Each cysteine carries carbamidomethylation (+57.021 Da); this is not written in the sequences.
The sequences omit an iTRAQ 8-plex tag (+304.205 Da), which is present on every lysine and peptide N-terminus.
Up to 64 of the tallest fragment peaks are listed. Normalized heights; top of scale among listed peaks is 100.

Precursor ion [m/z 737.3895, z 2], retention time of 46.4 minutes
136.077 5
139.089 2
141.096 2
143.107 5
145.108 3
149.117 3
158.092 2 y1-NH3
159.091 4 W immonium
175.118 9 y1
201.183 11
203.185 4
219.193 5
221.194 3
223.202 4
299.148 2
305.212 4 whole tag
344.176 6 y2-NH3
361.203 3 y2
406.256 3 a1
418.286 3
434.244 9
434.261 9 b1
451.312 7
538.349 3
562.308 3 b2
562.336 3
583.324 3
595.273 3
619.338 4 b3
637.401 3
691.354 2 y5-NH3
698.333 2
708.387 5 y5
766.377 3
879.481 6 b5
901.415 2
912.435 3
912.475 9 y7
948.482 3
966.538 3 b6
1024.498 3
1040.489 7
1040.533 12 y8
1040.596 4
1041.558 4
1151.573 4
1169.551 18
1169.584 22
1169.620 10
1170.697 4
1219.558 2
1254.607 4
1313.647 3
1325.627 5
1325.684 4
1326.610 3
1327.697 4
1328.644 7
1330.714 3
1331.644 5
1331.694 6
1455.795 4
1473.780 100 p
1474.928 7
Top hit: EQGFLSFWR
Reliability: 99%
Mods: only the fixed ones
Calculated mass: 1472.7719 Da
Precursor mass error: -5.1 ppm
Share of listed intensity explained: 45%
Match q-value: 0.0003
Protein match: ADP/ATP translocase (SLC25A4, A0ABI7X1I6)
Location: 64-72
Taxon: Felis catus

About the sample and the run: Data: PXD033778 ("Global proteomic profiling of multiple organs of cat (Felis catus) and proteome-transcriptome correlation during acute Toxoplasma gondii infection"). Source species: Felis catus. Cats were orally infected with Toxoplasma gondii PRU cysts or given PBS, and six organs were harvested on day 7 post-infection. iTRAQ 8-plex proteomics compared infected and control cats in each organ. Conditions of this sample: time: 7 days post-infection. The proteins had been digested by trypsin. Which instrument? TripleTOF 5600.